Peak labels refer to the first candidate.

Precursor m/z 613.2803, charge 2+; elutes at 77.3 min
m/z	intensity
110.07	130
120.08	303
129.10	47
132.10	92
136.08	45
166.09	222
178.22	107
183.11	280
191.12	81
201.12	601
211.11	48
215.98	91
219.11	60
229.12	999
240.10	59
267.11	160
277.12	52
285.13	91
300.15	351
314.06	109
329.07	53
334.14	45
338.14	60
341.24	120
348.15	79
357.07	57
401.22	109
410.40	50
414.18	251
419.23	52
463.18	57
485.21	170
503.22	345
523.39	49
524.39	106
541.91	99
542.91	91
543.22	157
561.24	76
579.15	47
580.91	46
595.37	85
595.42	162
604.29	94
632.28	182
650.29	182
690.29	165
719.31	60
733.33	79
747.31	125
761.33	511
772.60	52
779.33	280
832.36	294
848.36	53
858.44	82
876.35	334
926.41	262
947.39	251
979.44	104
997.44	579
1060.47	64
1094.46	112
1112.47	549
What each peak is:
166.09: y1
503.22: y4
650.29: y5
779.33: y6
926.41: y7
997.44: y8
1112.47: y9
229.12: b2
300.15: b3
1060.47: b9
219.11: y2-H2O
348.15: y3-H2O
485.21: y4-H2O
632.28: y5-H2O
761.33: y6-H2O
979.44: y8-H2O
1094.46: y9-H2O
211.11: b2-H2O
201.12: a2
267.11: int. HE
277.12: int. FE
285.13: int. FH
334.14: int. DAF
338.14: int. HEA
414.18: int. EFH
463.18: int. DAFE
543.22: int. EFHE
561.24: int. FEFH
110.07: immonium H
120.08: immonium F
Best match: IDAFEFHEAF [99%]
Calculated monoisotopic mass: 1224.5451 Da
Mass error: +0.7 ppm
Share of listed intensity explained: 66%
Backbone bonds with an ion: 7 of 9
Protein: Trifunctional enzyme subunit beta, mitochondrial (HADHB, P55084)
Location: 373-382
Organism: Homo sapiens
Measured neutral mass: 1224.546 Da

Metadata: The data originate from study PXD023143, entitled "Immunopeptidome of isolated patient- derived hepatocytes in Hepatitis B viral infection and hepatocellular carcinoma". Species of origin: Homo sapiens. Conditions of this sample: extract: HLA-I bound peptides (immunoprecipitation). Data were acquired on peptides that had not been treated with a protease. MS/MS on Orbitrap Fusion Lumos, fragmentation by HCD.